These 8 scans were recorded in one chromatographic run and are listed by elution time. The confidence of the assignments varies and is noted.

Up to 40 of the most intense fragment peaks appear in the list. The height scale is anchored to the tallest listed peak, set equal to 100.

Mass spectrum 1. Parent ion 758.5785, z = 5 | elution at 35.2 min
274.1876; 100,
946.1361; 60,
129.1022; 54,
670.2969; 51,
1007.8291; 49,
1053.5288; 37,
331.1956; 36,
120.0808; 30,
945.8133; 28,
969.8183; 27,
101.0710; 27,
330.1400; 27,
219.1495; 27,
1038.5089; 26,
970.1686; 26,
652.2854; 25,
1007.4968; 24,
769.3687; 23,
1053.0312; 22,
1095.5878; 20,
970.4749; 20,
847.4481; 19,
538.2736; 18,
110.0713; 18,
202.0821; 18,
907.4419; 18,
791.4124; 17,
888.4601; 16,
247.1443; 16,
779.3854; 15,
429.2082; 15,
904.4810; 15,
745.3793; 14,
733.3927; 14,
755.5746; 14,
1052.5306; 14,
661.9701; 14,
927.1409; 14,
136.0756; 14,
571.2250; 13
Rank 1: HTC(pam)ASVVNAGDGAHAHPSQALLDSFTIREVFPDVR (35%); else something else (65%)
Peak identities:
274.1876; 100 "y2",
946.1361; 60 "unassigned",
129.1022; 54 "unassigned",
670.2969; 51 "b6",
1007.8291; 49 "y28^3 M+1",
1053.5288; 37 "unassigned",
331.1956; 36 "unassigned",
120.0808; 30 "immonium F",
945.8133; 28 "y26^3",
969.8183; 27 "unassigned",
101.0710; 27 "immonium Q",
330.1400; 27 "unassigned",
219.1495; 27 "unassigned",
1038.5089; 26 "unassigned",
970.1686; 26 "unassigned",
652.2854; 25 "b6-H2O",
1007.4968; 24 "y28^3",
769.3687; 23 "b7",
1053.0312; 22 "unassigned",
1095.5878; 20 "y19^2",
970.4749; 20 "unassigned",
847.4481; 19 "y14^2",
538.2736; 18 "unassigned",
110.0713; 18 "immonium H",
202.0821; 18 "unassigned",
907.4419; 18 "unassigned",
791.4124; 17 "unassigned",
888.4601; 16 "y24^3",
247.1443; 16 "unassigned",
779.3854; 15 "unassigned",
429.2082; 15 "unassigned",
904.4810; 15 "unassigned",
745.3793; 14 "unassigned",
733.3927; 14 "y12^2",
755.5746; 14 "unassigned",
1052.5306; 14 "unassigned",
661.9701; 14 "unassigned",
927.1409; 14 "unassigned",
136.0756; 14 "unassigned",
571.2250; 13 "b5"

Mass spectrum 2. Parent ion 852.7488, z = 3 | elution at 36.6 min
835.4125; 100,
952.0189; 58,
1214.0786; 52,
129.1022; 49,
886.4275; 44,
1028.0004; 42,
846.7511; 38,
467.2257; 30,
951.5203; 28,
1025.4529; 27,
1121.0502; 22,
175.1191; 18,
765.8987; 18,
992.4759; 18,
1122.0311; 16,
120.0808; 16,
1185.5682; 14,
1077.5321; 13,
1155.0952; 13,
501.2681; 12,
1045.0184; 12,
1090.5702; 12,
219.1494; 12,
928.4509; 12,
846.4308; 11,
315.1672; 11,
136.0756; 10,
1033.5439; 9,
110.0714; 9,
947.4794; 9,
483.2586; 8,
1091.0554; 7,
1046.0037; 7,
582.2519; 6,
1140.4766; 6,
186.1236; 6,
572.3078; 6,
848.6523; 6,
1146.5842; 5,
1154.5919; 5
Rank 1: KGESVAQADFRILDNSIEDYER via the M+1 peak (99%)
Formula: C109H171N31O40; Share of listed intensity explained: 68%
Peak identities:
835.4125; 100 "y13^2",
952.0189; 58 "unassigned",
1214.0786; 52 "y21^2",
129.1022; 49 "unassigned",
886.4275; 44 "b9",
1028.0004; 42 "y17^2",
846.7511; 38 "precursor-NH3^3",
467.2257; 30 "y3",
951.5203; 28 "unassigned",
1025.4529; 27 "y8",
1121.0502; 22 "y19^2",
175.1191; 18 "y1",
765.8987; 18 "b14^2",
992.4759; 18 "y16^2",
1122.0311; 16 "unassigned",
120.0808; 16 "immonium F",
1185.5682; 14 "y20^2",
1077.5321; 13 "y18^2",
1155.0952; 13 "unassigned",
501.2681; 12 "b5",
1045.0184; 12 "b19^2",
1090.5702; 12 "unassigned",
219.1494; 12 "unassigned",
928.4509; 12 "y15^2",
846.4308; 11 "unassigned",
315.1672; 11 "b3",
136.0756; 10 "immonium Y",
1033.5439; 9 "unassigned",
110.0714; 9 "unassigned",
947.4794; 9 "unassigned",
483.2586; 8 "b5-H2O",
1091.0554; 7 "unassigned",
1046.0037; 7 "unassigned",
582.2519; 6 "y4",
1140.4766; 6 "y9",
186.1236; 6 "b2",
572.3078; 6 "b6",
848.6523; 6 "unassigned",
1146.5842; 5 "unassigned",
1154.5919; 5 "unassigned"

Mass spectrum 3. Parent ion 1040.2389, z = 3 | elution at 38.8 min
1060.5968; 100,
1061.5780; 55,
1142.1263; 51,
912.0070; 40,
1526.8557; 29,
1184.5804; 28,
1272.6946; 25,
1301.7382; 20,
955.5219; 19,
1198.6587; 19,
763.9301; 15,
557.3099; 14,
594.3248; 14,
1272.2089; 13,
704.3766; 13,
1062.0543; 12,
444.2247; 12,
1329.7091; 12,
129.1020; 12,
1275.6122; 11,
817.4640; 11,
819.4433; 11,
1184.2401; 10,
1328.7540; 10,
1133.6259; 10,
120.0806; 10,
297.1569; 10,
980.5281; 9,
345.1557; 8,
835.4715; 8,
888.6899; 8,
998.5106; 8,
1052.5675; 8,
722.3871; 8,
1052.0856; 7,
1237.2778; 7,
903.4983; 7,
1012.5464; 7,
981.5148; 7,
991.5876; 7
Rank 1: GFGTVLFLYPLSPAQPQPAAAHAQALRPAK via the M+1 peak (90%)
Formula: C146H225N39O37; Share of listed intensity explained: 71%
Peak identities:
1060.5968; 100 "y21^2",
1061.5780; 55 "unassigned",
1142.1263; 51 "y22^2",
912.0070; 40 "y18^2",
1526.8557; 29 "y15",
1184.5804; 28 "unassigned",
1272.6946; 25 "unassigned",
1301.7382; 20 "y13",
955.5219; 19 "y19^2",
1198.6587; 19 "y23^2",
763.9301; 15 "y15^2",
557.3099; 14 "b6-H2O",
594.3248; 14 "y12-NH3^2",
1272.2089; 13 "y24^2",
704.3766; 13 "b7-H2O",
1062.0543; 12 "unassigned",
444.2247; 12 "b5-H2O",
1329.7091; 12 "unassigned",
129.1020; 12 "y1-H2O",
1275.6122; 11 "unassigned",
817.4640; 11 "b8-H2O",
819.4433; 11 "y16-NH3^2",
1184.2401; 10 "unassigned",
1328.7540; 10 "y25^2",
1133.6259; 10 "y22-NH3^2",
120.0806; 10 "immonium F",
297.1569; 10 "internal PAQ",
980.5281; 9 "b9-H2O",
345.1557; 8 "b4-H2O",
835.4715; 8 "b8",
888.6899; 8 "unassigned",
998.5106; 8 "unassigned",
1052.5675; 8 "unassigned",
722.3871; 8 "b7",
1052.0856; 7 "y21-NH3^2",
1237.2778; 7 "unassigned",
903.4983; 7 "y18-NH3^2",
1012.5464; 7 "unassigned",
981.5148; 7 "unassigned",
991.5876; 7 "y9"

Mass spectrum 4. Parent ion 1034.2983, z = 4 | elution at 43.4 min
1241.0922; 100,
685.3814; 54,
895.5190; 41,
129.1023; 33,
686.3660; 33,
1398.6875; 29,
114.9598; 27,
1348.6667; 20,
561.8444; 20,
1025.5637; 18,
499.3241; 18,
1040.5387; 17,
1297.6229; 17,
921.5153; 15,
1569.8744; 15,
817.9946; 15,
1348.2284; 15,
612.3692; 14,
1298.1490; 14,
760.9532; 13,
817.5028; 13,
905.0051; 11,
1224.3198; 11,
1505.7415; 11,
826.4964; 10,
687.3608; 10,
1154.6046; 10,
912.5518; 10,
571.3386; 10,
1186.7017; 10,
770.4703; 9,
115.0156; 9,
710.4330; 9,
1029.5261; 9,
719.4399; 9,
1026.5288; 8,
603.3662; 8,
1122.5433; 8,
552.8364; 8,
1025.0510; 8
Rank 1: RMAVLNPLKVTITTLPENAEEMAEVLNNPEKPEEGVR via the M+2 peak (90%)
Formula: C178H299N49O59S2; Share of listed intensity explained: 52%
Peak identities:
1241.0922; 100 "y22^2",
685.3814; 54 "b6",
895.5190; 41 "b8",
129.1023; 33 "unassigned",
686.3660; 33 "unassigned",
1398.6875; 29 "unassigned",
114.9598; 27 "unassigned",
1348.6667; 20 "unassigned",
561.8444; 20 "b10^2",
1025.5637; 18 "unassigned",
499.3241; 18 "unassigned",
1040.5387; 17 "y9",
1297.6229; 17 "y23^2",
921.5153; 15 "unassigned",
1569.8744; 15 "unassigned",
817.9946; 15 "b15-NH3^2",
1348.2284; 15 "unassigned",
612.3692; 14 "b11^2",
1298.1490; 14 "unassigned",
760.9532; 13 "b14-H2O^2",
817.5028; 13 "b15-H2O^2",
905.0051; 11 "unassigned",
1224.3198; 11 "unassigned",
1505.7415; 11 "y27^2",
826.4964; 10 "b15^2",
687.3608; 10 "unassigned",
1154.6046; 10 "unassigned",
912.5518; 10 "unassigned",
571.3386; 10 "b5",
1186.7017; 10 "unassigned",
770.4703; 9 "unassigned",
115.0156; 9 "unassigned",
710.4330; 9 "b13-H2O^2",
1029.5261; 9 "precursor-NH3^4",
719.4399; 9 "b13^2",
1026.5288; 8 "unassigned",
603.3662; 8 "b11-H2O^2",
1122.5433; 8 "unassigned",
552.8364; 8 "b10-H2O^2",
1025.0510; 8 "unassigned"

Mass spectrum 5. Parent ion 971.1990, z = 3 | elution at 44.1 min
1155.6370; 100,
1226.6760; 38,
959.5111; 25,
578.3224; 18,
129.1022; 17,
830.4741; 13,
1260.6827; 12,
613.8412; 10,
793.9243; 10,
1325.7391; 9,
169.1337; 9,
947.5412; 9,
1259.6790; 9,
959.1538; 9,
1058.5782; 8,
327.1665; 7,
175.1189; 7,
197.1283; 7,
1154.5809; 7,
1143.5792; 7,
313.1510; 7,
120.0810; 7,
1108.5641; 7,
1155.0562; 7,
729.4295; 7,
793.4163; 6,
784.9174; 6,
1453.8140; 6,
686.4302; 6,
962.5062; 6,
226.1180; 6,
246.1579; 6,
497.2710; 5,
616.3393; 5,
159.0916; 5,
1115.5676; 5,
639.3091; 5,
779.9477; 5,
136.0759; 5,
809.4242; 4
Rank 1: TKVLMLNFPTNPTGAVAPVETLQEIAR via the M+1 peak (90%)
Formula: C130H216N34O39S; Share of listed intensity explained: 79%
Peak identities:
1155.6370; 100 "y10",
1226.6760; 38 "y11",
959.5111; 25 "y8",
578.3224; 18 "y10^2",
129.1022; 17 "unassigned",
830.4741; 13 "y7",
1260.6827; 12 "b11 M+1",
613.8412; 10 "y11^2",
793.9243; 10 "b15^2 M+1",
1325.7391; 9 "y12",
169.1337; 9 "internal PV-CO",
947.5412; 9 "b8",
1259.6790; 9 "b11",
959.1538; 9 "unassigned",
1058.5782; 8 "y9",
327.1665; 7 "internal PTGA",
175.1189; 7 "y1",
197.1283; 7 "internal PV",
1154.5809; 7 "unassigned",
1143.5792; 7 "unassigned",
313.1510; 7 "internal PTN",
120.0810; 7 "immonium F",
1108.5641; 7 "unassigned",
1155.0562; 7 "unassigned",
729.4295; 7 "y6",
793.4163; 6 "b15^2",
784.9174; 6 "b15-NH3^2",
1453.8140; 6 "y14",
686.4302; 6 "b6",
962.5062; 6 "unassigned",
226.1180; 6 "unassigned",
246.1579; 6 "y2",
497.2710; 5 "internal PTGAVA",
616.3393; 5 "y5",
159.0916; 5 "unassigned",
1115.5676; 5 "unassigned",
639.3091; 5 "unassigned",
779.9477; 5 "unassigned",
136.0759; 5 "unassigned",
809.4242; 4 "unassigned"

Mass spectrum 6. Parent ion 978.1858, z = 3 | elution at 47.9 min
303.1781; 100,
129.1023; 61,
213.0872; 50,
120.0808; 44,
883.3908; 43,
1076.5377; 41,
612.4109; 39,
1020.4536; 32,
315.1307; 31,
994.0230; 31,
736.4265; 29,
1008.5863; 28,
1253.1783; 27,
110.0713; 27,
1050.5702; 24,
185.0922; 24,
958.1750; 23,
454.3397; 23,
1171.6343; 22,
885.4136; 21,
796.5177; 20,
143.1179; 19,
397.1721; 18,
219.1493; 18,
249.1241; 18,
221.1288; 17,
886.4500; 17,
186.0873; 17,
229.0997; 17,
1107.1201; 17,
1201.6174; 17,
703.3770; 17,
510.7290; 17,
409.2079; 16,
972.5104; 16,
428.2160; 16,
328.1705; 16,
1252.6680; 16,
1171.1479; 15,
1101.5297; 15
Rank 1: ANELYQLISKVGAETIQEQIKESSPR via the M+1 peak (75%); else ANELYQLISKVGAETIQEQLKESSPR via the M+1 peak (10%); else ANELYQ(deam)LISKVGAETIQEQIKESSPR (5%)
Peak identities, taking the likeliest candidate:
303.1781; 100 "unassigned",
129.1023; 61 "unassigned",
213.0872; 50 "unassigned",
120.0808; 44 "unassigned",
883.3908; 43 "unassigned",
1076.5377; 41 "unassigned",
612.4109; 39 "unassigned",
1020.4536; 32 "unassigned",
315.1307; 31 "b3",
994.0230; 31 "y18^2",
736.4265; 29 "unassigned",
1008.5863; 28 "unassigned",
1253.1783; 27 "y22^2 M+1",
110.0713; 27 "unassigned",
1050.5702; 24 "y19^2",
185.0922; 24 "unassigned",
958.1750; 23 "unassigned",
454.3397; 23 "unassigned",
1171.6343; 22 "unassigned",
885.4136; 21 "unassigned",
796.5177; 20 "unassigned",
143.1179; 19 "unassigned",
397.1721; 18 "unassigned",
219.1493; 18 "unassigned",
249.1241; 18 "unassigned",
221.1288; 17 "unassigned",
886.4500; 17 "y16^2",
186.0873; 17 "b2",
229.0997; 17 "unassigned",
1107.1201; 17 "y20^2",
1201.6174; 17 "y10",
703.3770; 17 "y6",
510.7290; 17 "unassigned",
409.2079; 16 "unassigned",
972.5104; 16 "unassigned",
428.2160; 16 "b4",
328.1705; 16 "unassigned",
1252.6680; 16 "y22^2",
1171.1479; 15 "y21^2",
1101.5297; 15 "unassigned"

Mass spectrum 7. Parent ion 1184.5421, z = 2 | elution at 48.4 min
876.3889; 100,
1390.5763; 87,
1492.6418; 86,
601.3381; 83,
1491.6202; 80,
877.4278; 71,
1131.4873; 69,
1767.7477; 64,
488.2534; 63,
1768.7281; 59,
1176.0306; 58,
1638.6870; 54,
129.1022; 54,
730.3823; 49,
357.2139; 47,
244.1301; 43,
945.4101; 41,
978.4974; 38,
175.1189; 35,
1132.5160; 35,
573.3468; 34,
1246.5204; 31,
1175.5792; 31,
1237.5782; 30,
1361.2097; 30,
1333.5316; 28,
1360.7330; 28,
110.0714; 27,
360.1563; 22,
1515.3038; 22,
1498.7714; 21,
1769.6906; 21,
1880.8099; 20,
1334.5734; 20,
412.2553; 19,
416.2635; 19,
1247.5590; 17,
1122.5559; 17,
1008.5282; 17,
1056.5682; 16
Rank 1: unassigned

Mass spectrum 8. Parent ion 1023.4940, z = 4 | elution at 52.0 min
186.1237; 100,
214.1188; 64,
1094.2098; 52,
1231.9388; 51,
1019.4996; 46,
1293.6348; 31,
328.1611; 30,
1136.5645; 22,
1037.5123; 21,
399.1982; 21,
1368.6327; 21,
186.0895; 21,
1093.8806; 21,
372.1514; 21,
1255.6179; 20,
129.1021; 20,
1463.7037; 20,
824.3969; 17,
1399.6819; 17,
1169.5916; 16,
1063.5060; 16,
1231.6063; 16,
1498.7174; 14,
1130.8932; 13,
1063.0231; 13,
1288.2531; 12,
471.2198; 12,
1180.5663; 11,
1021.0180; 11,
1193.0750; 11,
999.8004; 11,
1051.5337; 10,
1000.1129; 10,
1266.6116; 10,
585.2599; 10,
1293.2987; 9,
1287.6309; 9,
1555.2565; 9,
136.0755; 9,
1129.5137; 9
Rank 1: NVNAGEVQGLLAQCYFKMSPPAFEKGMENLTSC(pam)VTSR (35%); else something else (65%)
Peak identities:
186.1237; 100 "a2",
214.1188; 64 "b2",
1094.2098; 52 "y29^3 M+1",
1231.9388; 51 "y33^3 M+1",
1019.4996; 46 "y18^2",
1293.6348; 31 "y35^3 M+1",
328.1611; 30 "b3",
1136.5645; 22 "y30^3",
1037.5123; 21 "unassigned",
399.1982; 21 "b4",
1368.6327; 21 "y12",
186.0895; 21 "internal NA",
1093.8806; 21 "y29^3",
372.1514; 21 "unassigned",
1255.6179; 20 "unassigned",
129.1021; 20 "unassigned",
1463.7037; 20 "unassigned",
824.3969; 17 "y7",
1399.6819; 17 "unassigned",
1169.5916; 16 "y31^3",
1063.5060; 16 "unassigned",
1231.6063; 16 "y33^3",
1498.7174; 14 "y26^2",
1130.8932; 13 "unassigned",
1063.0231; 13 "y19^2",
1288.2531; 12 "unassigned",
471.2198; 12 "unassigned",
1180.5663; 11 "y10",
1021.0180; 11 "unassigned",
1193.0750; 11 "unassigned",
999.8004; 11 "unassigned",
1051.5337; 10 "y9",
1000.1129; 10 "unassigned",
1266.6116; 10 "unassigned",
585.2599; 10 "b6",
1293.2987; 9 "y35^3",
1287.6309; 9 "unassigned",
1555.2565; 9 "y27^2",
136.0755; 9 "immonium Y",
1129.5137; 9 "unassigned"

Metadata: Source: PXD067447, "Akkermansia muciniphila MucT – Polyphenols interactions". Organism: Akkermansia muciniphila ATCC BAA-835. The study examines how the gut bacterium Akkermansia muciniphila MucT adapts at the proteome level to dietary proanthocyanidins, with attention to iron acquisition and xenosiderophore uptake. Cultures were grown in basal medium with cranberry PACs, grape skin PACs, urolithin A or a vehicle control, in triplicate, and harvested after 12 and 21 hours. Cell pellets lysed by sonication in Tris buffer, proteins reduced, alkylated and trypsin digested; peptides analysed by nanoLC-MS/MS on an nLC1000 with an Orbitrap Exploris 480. The sample: strain: MucT (ATCC BAA-835); material: cells; medium: basal medium; treatment: vehicle control; time: 12 h. The digest was prepared with trypsin. These are HCD spectra acquired on Orbitrap Exploris 480.